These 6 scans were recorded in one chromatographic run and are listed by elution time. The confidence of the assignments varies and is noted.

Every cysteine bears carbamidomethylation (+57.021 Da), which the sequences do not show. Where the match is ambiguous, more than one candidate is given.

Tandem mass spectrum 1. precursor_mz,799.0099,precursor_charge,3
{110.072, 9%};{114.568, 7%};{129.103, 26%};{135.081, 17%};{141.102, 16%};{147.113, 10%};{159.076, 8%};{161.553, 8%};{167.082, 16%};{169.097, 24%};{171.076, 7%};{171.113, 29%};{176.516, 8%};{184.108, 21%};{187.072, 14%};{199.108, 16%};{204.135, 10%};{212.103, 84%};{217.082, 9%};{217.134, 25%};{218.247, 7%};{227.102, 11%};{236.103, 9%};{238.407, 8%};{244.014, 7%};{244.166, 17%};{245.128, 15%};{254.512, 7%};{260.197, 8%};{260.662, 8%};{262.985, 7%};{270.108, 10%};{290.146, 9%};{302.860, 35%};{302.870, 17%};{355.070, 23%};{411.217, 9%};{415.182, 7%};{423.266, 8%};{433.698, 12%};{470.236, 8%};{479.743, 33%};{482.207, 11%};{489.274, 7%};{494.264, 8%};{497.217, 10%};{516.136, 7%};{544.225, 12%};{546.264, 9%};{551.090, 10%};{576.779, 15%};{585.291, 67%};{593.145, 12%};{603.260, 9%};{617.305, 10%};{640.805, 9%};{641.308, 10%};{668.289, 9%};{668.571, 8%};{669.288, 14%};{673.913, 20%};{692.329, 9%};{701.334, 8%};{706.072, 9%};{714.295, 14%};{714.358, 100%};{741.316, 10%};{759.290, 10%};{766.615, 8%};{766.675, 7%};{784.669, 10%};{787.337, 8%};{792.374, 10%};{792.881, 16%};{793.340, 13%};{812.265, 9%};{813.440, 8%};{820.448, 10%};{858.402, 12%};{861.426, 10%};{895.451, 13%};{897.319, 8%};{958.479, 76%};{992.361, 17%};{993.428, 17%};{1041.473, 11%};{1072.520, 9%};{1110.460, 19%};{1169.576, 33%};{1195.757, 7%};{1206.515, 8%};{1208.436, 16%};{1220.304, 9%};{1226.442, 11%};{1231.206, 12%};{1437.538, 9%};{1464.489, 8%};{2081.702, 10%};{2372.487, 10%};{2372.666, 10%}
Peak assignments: y6 at 714.358, y8 at 958.479, y10 2+ at 585.291, y10 at 1169.576, y8 2+ at 479.743, a2 at 171.113, y1-H2O at 129.103, b9-H2O at 992.361, b2 at 199.108, y14 2+ M+1 at 792.881, b11-H2O at 1208.436, y10-NH3 2+ at 576.779, b7-H3PO4 at 714.295, precursor-NH3 3+ at 793.340, b5 at 544.225, b11 at 1226.442, y5 at 617.305, y2 at 204.135, y1 at 147.113, y7 at 861.426, y14 2+ at 792.374, y11-H2O 2+ M+1 at 641.308, H immonium at 110.072, y9 at 1072.520, b13 at 1437.538, y11-H2O 2+ at 640.805, b7 at 812.265, y4 at 470.236, b4 at 415.182
Plausible peptides: {"TPTDEST[Phospho]PTSEPNPFPFHEGK": "possible, 55%", "TPTDES[Phospho]TPTSEPNPFPFHEGK": "possible, 45%"}
Organism: Homo sapiens

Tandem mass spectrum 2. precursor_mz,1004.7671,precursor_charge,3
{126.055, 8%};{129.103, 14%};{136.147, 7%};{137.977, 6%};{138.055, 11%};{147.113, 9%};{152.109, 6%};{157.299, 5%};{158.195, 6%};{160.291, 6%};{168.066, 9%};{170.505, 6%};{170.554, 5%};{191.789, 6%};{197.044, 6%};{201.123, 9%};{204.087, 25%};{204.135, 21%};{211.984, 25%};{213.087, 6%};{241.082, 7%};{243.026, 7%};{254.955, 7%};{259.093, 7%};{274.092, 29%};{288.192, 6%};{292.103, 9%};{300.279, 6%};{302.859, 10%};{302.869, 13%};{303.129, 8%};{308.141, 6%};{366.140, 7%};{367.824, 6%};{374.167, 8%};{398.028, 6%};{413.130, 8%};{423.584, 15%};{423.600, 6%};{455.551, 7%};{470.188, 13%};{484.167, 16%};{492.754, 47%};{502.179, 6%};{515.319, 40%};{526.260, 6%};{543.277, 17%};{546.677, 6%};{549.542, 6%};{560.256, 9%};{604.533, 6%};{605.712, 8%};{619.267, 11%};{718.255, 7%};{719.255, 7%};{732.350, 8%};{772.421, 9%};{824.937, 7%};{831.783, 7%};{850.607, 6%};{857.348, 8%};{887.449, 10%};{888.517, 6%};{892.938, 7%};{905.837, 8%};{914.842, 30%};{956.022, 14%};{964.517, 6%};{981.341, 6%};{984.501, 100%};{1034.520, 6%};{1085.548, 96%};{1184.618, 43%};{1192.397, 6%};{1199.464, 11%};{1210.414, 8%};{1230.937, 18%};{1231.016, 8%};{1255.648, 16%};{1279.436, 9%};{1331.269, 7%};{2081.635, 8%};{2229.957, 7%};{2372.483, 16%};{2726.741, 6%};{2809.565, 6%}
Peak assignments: y9 at 984.501, y10 at 1085.548, y9 2+ at 492.754, y11 at 1184.618, y5 at 515.319, y2 at 204.135, y10 2+ at 543.277, y12 at 1255.648, b5-H2O at 484.167, y1-H2O at 129.103, PDEQ internal at 470.188, b12-H3PO4 at 1199.464, y8 at 887.449, b12-H2O at 1279.436, y1 at 147.113, y7 at 772.421, y4-NH3 2+ at 201.123, b11 at 1210.414, ASSQ internal at 374.167, b4-H2O at 413.130, SSQ internal at 303.129, y18-H2O 2+ at 892.938, b7 at 718.255, b2-H2O at 241.082, b2 at 259.093, b11-H2O at 1192.397, b5 at 502.179, PD internal at 213.087
Plausible peptides: {"EEGDASEDS[Phospho]PLSSASSQAVTPDEQPTLGK": "probable, 85%"}
Precursor error: +0.9 ppm; Backbone bonds with an ion: 13 of 28; Organism: Homo sapiens

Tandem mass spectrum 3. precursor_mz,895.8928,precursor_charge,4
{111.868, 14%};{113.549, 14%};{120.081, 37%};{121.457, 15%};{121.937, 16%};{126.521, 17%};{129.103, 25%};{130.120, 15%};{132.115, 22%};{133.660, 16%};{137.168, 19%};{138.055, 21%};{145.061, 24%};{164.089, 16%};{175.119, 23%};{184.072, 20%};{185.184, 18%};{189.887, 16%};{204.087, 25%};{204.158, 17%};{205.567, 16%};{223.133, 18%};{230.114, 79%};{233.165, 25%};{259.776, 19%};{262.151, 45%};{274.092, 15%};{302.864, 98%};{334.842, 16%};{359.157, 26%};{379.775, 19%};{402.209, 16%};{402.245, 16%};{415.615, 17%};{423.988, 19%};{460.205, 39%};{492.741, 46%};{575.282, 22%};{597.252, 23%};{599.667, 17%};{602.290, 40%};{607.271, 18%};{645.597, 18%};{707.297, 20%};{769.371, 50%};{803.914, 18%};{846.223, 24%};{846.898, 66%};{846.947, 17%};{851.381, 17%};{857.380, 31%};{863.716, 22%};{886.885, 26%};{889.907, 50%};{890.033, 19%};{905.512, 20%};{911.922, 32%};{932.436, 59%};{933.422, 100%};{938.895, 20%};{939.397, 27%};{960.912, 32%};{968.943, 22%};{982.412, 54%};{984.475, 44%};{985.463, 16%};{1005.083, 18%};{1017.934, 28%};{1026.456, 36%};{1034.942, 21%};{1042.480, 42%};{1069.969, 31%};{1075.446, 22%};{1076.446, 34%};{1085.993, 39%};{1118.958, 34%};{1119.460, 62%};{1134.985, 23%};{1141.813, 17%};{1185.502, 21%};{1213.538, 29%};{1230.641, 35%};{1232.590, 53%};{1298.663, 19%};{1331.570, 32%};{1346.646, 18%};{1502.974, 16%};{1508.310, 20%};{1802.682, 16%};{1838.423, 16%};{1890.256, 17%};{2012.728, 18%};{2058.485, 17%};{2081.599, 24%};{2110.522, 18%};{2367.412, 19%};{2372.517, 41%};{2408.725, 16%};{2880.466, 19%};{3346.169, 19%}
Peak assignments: y19-H3PO4 2+ at 933.422, y22 2+ M+1 at 1119.460, b8 at 932.436, y19 2+ at 982.412, y15 2+ at 769.371, y18-H3PO4 2+ at 889.907, y9 2+ at 492.741, y2 at 262.151, y9 at 984.475, y5 at 602.290, F immonium at 120.081, y21-H3PO4 2+ at 1026.456, y22 2+ at 1118.958, y22-H3PO4 2+ at 1069.969, b11-H2O at 1213.538, y20 2+ at 1017.934, y18 2+ M+1 at 939.397, a2 at 233.165, y1 at 175.119, b5 at 575.282, y20-H3PO4 2+ at 968.943, y21 2+ at 1075.446, y18 2+ at 938.895
Plausible peptides: {"LFGQEELDPDSLSDASGS[Phospho]DGGRGPEPGVEPQDSR": "probable, 90%"}
Precursor error: +4.1 ppm; Backbone bonds with an ion: 12 of 33; Organism: Homo sapiens

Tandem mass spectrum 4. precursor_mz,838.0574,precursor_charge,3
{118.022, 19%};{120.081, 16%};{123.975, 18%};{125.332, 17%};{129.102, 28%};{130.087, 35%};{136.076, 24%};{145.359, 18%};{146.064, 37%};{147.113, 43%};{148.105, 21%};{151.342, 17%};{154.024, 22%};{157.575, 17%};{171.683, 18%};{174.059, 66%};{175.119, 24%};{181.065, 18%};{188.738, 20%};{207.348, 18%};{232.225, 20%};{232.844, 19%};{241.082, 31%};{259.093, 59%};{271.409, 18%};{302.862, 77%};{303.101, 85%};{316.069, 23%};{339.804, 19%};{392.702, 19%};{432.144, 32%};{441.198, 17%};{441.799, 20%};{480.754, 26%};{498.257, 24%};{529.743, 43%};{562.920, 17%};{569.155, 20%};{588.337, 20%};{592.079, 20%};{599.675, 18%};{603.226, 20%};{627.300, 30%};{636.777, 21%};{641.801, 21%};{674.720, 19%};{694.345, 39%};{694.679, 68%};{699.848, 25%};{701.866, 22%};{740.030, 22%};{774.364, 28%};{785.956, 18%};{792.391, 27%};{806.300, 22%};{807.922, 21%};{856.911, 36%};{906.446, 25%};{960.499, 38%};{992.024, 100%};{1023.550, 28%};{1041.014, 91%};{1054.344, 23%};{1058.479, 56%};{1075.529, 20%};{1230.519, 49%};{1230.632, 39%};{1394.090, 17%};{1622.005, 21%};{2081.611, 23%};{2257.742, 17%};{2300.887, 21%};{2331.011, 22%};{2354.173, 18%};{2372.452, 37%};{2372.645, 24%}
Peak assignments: y19-H3PO4 2+ at 992.024, y19 2+ at 1041.014, b2 at 303.101, y19 3+ M+1 at 694.679, b1 at 174.059, y9 at 1058.479, y9 2+ at 529.743, y19 3+ at 694.345, y9-H3PO4 at 960.499, a1 at 146.064, y15 2+ at 856.911, b3 at 432.144, y14 2+ at 792.391, y9-H3PO4 2+ at 480.754, y12 2+ at 699.848, y16 2+ at 906.446, PTAVE internal at 498.257, y1 at 175.119, y15-H3PO4 2+ at 807.922, y11-NH3 2+ at 641.801
Plausible peptides: {"[Acetyl]-MEEPTAVEGQVQLPS[Phospho]PHQGSLR": "likely, 80%", "[Acetyl]-MEEPTAVEGQVQLPSPHQGS[Phospho]LR": "unlikely, 10%"}
Organism: Homo sapiens

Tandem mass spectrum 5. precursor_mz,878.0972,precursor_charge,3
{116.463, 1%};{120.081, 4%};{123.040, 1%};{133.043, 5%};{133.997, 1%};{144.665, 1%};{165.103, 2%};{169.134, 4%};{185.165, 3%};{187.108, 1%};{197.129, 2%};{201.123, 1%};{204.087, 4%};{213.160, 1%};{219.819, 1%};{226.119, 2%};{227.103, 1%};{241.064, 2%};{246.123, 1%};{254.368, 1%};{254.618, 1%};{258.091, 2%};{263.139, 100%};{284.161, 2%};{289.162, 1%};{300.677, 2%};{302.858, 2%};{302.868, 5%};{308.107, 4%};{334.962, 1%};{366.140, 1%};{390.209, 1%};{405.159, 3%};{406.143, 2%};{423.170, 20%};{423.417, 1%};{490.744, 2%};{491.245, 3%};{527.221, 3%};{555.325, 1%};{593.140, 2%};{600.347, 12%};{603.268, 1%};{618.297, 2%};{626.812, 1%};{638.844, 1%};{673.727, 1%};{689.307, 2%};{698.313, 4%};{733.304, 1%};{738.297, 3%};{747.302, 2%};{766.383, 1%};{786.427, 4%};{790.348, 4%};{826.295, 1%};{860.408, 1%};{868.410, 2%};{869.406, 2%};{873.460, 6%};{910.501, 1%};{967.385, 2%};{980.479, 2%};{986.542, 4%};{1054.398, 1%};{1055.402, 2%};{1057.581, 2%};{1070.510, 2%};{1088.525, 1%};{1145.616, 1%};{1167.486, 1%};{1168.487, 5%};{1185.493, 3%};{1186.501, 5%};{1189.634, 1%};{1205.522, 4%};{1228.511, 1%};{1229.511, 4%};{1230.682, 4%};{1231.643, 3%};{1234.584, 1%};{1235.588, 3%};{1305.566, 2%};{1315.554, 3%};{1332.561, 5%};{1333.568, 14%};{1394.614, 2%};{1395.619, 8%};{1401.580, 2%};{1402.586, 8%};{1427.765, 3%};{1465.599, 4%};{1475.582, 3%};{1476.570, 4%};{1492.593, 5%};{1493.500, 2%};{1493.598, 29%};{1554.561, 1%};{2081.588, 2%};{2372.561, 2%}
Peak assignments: y6 at 600.347, y8 at 873.460, y7 at 786.427, y9 at 986.542, b11 at 1205.522, y12 at 1231.643, a2 at 185.165, y14 at 1427.765, y6 2+ at 300.677, y10 at 1057.581, b2 at 213.160, y3 at 289.162, y4 at 390.209
Plausible peptides: {"IVSAGEQQS[Phospho]PQPVSSALSWPITGGR": "likely, 75%", "IVS[Phospho]AGEQQSPQPVSSALSWPITGGR": "unlikely, 15%"}
Organism: Homo sapiens

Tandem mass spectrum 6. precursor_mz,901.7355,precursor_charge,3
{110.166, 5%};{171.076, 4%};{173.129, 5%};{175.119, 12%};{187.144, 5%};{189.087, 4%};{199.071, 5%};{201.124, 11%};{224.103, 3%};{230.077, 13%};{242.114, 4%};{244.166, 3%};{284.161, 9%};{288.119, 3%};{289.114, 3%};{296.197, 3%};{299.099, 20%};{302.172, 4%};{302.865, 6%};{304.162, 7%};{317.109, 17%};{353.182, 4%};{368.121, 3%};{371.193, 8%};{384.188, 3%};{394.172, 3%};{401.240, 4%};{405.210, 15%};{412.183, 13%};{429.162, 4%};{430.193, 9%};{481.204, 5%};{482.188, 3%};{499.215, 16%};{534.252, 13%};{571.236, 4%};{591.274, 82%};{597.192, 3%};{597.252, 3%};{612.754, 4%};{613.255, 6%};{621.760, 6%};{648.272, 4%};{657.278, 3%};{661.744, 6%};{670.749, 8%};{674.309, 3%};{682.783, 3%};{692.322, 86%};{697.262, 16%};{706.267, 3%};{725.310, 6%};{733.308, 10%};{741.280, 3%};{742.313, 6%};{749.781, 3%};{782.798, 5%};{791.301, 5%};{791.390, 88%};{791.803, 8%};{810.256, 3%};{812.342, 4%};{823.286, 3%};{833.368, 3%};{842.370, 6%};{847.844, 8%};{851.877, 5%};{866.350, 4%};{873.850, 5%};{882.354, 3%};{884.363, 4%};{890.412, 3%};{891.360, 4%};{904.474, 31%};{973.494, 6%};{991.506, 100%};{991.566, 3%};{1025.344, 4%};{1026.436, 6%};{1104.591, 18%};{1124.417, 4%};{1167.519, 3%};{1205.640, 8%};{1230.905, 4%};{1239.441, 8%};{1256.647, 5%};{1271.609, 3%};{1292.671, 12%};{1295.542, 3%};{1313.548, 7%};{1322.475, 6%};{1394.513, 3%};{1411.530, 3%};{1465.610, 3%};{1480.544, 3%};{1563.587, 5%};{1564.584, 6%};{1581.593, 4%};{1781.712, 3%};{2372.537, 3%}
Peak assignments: y9 at 991.506, y7 at 791.390, y6 at 692.322, y5 at 591.274, y8 at 904.474, b3-H2O at 299.099, y10 at 1104.591, b3 at 317.109, b5-H3PO4 at 499.215, y3 at 405.210, y4 at 534.252, b4-H2O at 412.183, b2 at 230.077, y12 at 1292.671, y1 at 175.119, SI internal at 201.124, STI-H2O internal at 284.161, b4 at 430.193, y11 at 1205.640, b11 at 1239.441, y2 at 304.162, b13-H3PO4 at 1313.548, b10-H3PO4 at 1026.436, b12-H2O at 1322.475, b7-H3PO4 at 725.310, y9-H2O at 973.494, SI-CO internal at 173.129, b10 at 1124.417, b8-H3PO4 at 812.342, PESD internal at 429.162, ST internal at 189.087, b9 at 1025.344, STI internal at 302.172, SLVT internal at 401.240, ST-H2O internal at 171.076, b15-H2O at 1581.593, SIS[Phospho] internal at 368.121, b7 at 823.286, a3 at 289.114, y6-H2O at 674.309, b13-NH3 at 1394.513, DTA internal at 288.119, b14-H2O at 1480.544, b13 at 1411.530, b5 at 597.192, b17-H2O at 1781.712
Plausible peptides: {"DNSIS[Phospho]PESDVDTASTISLVTGETER": "probable, 85%", "DNSISPES[Phospho]DVDTASTISLVTGETER": "unlikely, 10%"}
Precursor error: +1.4 ppm; Backbone bonds with an ion: 20 of 24; Organism: Homo sapiens

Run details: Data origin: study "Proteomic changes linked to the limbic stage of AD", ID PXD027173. organism=Homo sapiens. enzyme=trypsin. Mass spectrometer Q Exactive HF, fragmentation HCD.